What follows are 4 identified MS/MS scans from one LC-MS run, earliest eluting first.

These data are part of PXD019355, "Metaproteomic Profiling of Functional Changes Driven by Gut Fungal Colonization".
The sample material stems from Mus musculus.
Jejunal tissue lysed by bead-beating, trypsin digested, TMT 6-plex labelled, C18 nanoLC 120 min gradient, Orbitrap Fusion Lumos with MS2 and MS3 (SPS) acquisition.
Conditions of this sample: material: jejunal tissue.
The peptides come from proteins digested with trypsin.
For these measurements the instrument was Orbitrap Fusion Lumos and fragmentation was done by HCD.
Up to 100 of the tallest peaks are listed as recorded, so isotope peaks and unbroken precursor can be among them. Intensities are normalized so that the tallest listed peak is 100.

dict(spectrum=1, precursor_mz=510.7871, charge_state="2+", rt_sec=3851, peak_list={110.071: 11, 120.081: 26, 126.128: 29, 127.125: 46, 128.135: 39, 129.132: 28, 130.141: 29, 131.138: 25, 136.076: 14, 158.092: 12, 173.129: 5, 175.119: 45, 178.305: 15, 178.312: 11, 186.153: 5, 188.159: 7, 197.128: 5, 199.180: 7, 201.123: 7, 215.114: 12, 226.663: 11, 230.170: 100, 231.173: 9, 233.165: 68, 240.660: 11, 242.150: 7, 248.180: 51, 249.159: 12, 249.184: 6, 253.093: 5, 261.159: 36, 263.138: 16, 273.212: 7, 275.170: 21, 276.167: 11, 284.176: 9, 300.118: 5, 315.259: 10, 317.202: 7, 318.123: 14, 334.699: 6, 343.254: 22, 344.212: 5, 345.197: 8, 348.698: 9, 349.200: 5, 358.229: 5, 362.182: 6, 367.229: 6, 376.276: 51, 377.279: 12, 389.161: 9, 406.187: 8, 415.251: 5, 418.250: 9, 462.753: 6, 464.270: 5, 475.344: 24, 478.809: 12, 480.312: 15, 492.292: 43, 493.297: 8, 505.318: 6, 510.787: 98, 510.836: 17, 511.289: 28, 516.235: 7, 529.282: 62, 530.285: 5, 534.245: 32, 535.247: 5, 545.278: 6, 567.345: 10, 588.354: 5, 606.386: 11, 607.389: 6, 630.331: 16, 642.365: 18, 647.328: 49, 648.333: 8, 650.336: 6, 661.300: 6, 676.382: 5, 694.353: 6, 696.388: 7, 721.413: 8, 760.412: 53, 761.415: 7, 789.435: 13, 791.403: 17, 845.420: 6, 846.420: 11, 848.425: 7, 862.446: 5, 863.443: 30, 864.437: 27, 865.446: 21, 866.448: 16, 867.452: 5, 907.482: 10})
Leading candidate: [TMT6plex]-PSDIFGR
Estimated probability: 95%
PTMs: a TMT 6/10/11-plex tag on the N-terminus; Chemical formula: C43[13C]4H74N11[15N]O13; Residues whose order the peaks leave open: S2-D3
Peak identities: immonium F = 120.08, tag reporter = 126.13, tag reporter = 127.13, tag reporter = 128.14, tag reporter = 129.13, tag reporter = 130.14, tag reporter = 131.14, y1-NH3 = 158.09, y1 = 175.12, y2-NH3 = 215.11, intact tag = 230.17, intact tag M+1 = 231.17, y3-NH3 = 362.18, y4 = 492.29, y4 M+1 = 493.30, precursor++ = 510.79, precursor++ M+1 = 511.29, b3 = 529.28, b3 M+1 = 530.29, b4 = 642.37, y6 = 694.35, b5 = 789.44

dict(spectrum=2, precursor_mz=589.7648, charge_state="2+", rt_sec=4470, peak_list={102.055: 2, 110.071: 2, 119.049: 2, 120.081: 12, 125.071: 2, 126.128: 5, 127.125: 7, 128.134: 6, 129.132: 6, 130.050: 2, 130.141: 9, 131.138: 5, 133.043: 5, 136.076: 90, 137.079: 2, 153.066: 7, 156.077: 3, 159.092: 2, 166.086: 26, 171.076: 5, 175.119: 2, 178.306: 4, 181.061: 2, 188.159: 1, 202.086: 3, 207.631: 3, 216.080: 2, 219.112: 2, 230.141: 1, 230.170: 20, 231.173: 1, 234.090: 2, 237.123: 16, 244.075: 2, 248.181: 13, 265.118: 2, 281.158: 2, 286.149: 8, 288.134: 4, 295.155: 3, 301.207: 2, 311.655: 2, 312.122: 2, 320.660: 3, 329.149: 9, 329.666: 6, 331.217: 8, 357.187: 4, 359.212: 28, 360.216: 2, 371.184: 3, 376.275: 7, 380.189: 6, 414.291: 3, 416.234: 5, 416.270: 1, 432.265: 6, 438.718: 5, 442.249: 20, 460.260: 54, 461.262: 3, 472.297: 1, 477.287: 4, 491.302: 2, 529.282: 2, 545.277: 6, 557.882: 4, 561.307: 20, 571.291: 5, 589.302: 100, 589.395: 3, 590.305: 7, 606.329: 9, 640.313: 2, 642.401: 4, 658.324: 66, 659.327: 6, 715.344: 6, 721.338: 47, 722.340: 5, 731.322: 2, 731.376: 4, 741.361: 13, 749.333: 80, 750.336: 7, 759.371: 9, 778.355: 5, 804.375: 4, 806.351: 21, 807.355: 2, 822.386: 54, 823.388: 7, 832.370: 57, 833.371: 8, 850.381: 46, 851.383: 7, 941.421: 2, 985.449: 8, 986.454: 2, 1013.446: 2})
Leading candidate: [TMT6plex]-ETEC[Carbamidomethyl]TYF
Estimated probability: 95%
PTMs: a TMT 6/10/11-plex tag on the N-terminus and carbamidomethylation on C4; Chemical formula: C49[13C]4H76N9[15N]O18S; Residues whose order the peaks leave open: E3-C4
Peak identities: immonium E = 102.06, immonium F = 120.08, tag reporter = 126.13, tag reporter = 127.13, tag reporter = 128.13, tag reporter = 129.13, tag reporter = 130.14, tag reporter = 131.14, immonium C(cam) = 133.04, immonium Y = 136.08, immonium Y M+1 = 137.08, y1 = 166.09, intact tag = 230.17, intact tag M+1 = 231.17, internal TY-CO = 237.12, internal TY = 265.12, y2 = 329.15, a1 = 331.22, b1 = 359.21, b1 M+1 = 360.22, a2 = 432.27, b2-H2O = 442.25, b2 = 460.26, b2 M+1 = 461.26, a3 = 561.31, b3-H2O = 571.29, a4 = 721.34, a4 M+1 = 722.34, b4-H2O = 731.32, b4 = 749.33, b4 M+1 = 750.34, a5 = 822.39, a5 M+1 = 823.39, b5-H2O = 832.37, b5-H2O M+1 = 833.37, b5 = 850.38, b5 M+1 = 851.38, a6 = 985.45, a6 M+1 = 986.45, b6 = 1013.45

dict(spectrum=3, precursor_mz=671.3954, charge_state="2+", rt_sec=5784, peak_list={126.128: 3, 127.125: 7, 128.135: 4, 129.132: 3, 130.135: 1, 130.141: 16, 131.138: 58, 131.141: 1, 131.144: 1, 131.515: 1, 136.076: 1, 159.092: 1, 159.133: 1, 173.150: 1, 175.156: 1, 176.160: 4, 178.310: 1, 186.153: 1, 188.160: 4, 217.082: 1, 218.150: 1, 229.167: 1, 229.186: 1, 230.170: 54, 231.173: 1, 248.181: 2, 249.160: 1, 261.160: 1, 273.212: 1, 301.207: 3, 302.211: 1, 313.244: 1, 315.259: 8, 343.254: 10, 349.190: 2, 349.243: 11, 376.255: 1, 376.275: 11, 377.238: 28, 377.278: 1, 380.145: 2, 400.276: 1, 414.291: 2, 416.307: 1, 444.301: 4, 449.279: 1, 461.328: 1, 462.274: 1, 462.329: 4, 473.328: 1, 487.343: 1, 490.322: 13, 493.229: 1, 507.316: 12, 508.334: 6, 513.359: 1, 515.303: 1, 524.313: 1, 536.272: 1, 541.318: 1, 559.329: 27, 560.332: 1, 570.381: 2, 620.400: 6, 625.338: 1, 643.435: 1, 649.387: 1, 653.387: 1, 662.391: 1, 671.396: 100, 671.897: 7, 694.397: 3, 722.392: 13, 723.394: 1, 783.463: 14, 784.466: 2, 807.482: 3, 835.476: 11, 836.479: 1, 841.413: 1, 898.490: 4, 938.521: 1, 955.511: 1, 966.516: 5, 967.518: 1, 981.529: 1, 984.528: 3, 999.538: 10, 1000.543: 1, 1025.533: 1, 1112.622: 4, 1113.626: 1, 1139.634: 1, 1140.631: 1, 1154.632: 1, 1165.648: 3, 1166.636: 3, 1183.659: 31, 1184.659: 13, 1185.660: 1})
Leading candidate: [TMT6plex]-LTDYLMK[TMT6plex]
Estimated probability: 99%
PTMs: a TMT 6/10/11-plex tag on the N-terminus and a TMT 6/10/11-plex tag on K7; Chemical formula: C56[13C]8H106N10[15N]2O16S; Residues whose order the peaks leave open: none
Peak identities: tag reporter = 126.13, tag reporter = 127.13, tag reporter = 128.14, tag reporter = 129.13, tag reporter = 130.14, tag reporter = 130.14, tag reporter = 131.14, tag reporter = 131.14, tag reporter = 131.14, immonium Y = 136.08, intact tag = 230.17, intact tag M+1 = 231.17, a1 = 315.26, b1 = 343.25, y1 = 376.28, y1 M+1 = 377.28, internal TDY = 380.15, a2 = 416.31, b2 = 444.30, internal TDYL = 493.23, y2 = 507.32, b3-H2O = 541.32, b3 = 559.33, b3 M+1 = 560.33, y3 = 620.40, precursor-H2O++ = 662.39, precursor++ = 671.40, precursor++ M+1 = 671.90, a4 = 694.40, b4 = 722.39, b4 M+1 = 723.39, y4 = 783.46, y4 M+1 = 784.47, a5 = 807.48, b5 = 835.48, b5 M+1 = 836.48, y5 = 898.49, a6 = 938.52, b6 = 966.52, b6 M+1 = 967.52, y6-H2O = 981.53, y6 = 999.54, y6 M+1 = 1000.54

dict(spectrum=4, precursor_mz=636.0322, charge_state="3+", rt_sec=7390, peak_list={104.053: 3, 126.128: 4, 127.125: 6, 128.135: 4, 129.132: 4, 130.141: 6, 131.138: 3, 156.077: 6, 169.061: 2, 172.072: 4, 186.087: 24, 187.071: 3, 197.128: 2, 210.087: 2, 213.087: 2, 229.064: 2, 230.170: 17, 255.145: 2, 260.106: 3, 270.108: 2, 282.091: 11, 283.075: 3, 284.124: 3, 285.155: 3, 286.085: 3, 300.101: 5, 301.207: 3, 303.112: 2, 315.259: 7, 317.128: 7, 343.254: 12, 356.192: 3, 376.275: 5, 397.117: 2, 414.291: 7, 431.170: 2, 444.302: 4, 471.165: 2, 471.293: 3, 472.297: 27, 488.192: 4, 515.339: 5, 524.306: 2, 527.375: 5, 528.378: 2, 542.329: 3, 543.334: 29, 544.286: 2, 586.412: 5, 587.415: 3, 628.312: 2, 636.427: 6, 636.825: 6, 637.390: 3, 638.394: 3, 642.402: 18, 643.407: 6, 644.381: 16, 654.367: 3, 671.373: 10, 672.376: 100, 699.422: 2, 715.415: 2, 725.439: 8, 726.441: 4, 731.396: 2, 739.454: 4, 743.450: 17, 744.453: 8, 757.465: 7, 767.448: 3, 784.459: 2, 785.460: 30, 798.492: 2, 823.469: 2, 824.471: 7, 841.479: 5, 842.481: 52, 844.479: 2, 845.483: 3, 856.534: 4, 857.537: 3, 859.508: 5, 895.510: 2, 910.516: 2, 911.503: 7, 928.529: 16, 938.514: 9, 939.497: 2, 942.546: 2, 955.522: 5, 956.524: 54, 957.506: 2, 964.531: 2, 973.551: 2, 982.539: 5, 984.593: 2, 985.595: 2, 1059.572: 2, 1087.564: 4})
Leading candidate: [TMT6plex]-ALLDTLQLGPDALTVH
Estimated probability: 90%
PTMs: a TMT 6/10/11-plex tag on the N-terminus; Chemical formula: C83[13C]4H145N20[15N]O26; Residues whose order the peaks leave open: L8-L13
Peak identities: tag reporter = 126.13, tag reporter = 127.13, tag reporter = 128.14, tag reporter = 129.13, tag reporter = 130.14, tag reporter = 131.14, y1 = 156.08, intact tag = 230.17, y2 = 255.15, b1 = 301.21, y3 = 356.19, b2 = 414.29, b3 = 527.38, b3 M+1 = 528.38, b4 = 642.40, b4 M+1 = 643.41, b5-H2O = 725.44, b5-H2O M+1 = 726.44, b5 = 743.45, b5 M+1 = 744.45, b6 = 856.53, b6 M+1 = 857.54, b7 = 984.59, b7 M+1 = 985.60